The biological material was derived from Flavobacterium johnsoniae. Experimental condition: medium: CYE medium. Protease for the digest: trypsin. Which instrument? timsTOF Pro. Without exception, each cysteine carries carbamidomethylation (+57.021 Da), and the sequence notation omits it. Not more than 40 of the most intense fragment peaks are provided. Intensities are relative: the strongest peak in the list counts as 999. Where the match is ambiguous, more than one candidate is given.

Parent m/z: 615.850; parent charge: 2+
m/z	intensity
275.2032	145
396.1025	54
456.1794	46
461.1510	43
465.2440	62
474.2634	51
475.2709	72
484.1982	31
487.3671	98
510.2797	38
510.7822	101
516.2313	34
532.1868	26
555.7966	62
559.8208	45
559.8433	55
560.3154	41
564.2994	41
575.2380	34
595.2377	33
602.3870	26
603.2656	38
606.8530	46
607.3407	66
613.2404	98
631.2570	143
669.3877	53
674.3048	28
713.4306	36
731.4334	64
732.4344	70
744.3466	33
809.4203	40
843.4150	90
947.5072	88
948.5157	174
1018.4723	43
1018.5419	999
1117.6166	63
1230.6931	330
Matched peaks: 275.2032 (y2); 487.3671 (y4); 602.3870 (y5); 731.4334 (y6); 947.5072 (y8); 474.2634 (y8^2); 1018.5419 (y9); 1117.6166 (y10); 744.3466 (b7); 843.4150 (b8); 713.4306 (y6-H2O); 465.2440 (y8-H2O^2); 606.8530 (parent-H2O^2); 607.3407 (parent-NH3^2); 1230.6931 (parent); 461.1510 (int. SEED)
Proposed peptide: LVASEEDVIKK 99%
Formula: C54H95N13O19 | Monoisotopic mass: 1229.6867 Da | Cleavages seen: 8 of 10 | Order taken from the database: S4-E5